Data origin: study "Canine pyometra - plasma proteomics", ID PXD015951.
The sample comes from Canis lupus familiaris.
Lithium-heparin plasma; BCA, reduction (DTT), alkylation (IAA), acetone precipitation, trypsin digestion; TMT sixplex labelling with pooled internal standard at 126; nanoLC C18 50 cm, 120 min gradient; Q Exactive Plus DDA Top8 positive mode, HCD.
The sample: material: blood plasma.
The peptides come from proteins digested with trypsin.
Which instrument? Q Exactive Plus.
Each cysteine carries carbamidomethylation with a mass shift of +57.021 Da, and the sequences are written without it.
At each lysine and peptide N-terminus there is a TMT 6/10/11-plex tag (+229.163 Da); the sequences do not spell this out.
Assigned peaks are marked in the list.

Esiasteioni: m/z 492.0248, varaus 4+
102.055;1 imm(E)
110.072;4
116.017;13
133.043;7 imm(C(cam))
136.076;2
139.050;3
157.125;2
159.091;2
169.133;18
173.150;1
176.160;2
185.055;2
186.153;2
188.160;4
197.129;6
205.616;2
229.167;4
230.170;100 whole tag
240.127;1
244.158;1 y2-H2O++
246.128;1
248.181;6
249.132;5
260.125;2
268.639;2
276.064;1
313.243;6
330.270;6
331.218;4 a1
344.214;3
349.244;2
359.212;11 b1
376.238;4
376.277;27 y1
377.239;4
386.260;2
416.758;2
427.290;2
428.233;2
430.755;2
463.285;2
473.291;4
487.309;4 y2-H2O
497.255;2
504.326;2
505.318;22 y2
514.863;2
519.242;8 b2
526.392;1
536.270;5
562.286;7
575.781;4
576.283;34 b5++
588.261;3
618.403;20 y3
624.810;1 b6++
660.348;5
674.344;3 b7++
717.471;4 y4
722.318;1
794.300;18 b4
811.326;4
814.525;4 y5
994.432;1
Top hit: ECCDKPVLEK [0.99]
PTMs: only the fixed ones
Chemical formula: C76[13C]12H148N17[15N]3O25S2
Mass error: +1.1 ppm
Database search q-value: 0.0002
Protein's organism: Canis lupus